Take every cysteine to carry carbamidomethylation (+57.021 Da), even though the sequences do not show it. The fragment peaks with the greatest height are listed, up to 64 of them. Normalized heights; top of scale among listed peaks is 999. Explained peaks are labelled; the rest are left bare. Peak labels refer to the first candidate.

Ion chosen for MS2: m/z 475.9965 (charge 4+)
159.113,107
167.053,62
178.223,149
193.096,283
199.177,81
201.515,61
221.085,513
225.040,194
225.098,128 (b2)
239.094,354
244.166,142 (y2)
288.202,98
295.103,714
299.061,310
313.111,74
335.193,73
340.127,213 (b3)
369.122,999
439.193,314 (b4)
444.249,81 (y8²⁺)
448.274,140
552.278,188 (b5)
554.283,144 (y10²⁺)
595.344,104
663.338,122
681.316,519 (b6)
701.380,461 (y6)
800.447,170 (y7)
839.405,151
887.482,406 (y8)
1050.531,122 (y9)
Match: SHDVIEIGYSVDDVKPK
P(correct): 99%
Runners-up: none
Chemical formula: C84H133N21O29
Protein: Canopy b (CNPYb, Q9VVW7)
Position in protein: 56-72
Taxon: Drosophila melanogaster
Order not fixed by the main ion series: S1-H2, D12-K15, P16-K17

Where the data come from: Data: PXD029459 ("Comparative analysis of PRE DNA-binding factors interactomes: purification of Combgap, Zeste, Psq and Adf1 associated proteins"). In terms of species, the sample is from Drosophila melanogaster. Digest: trypsin. Instrument for these spectra: Orbitrap Fusion Lumos.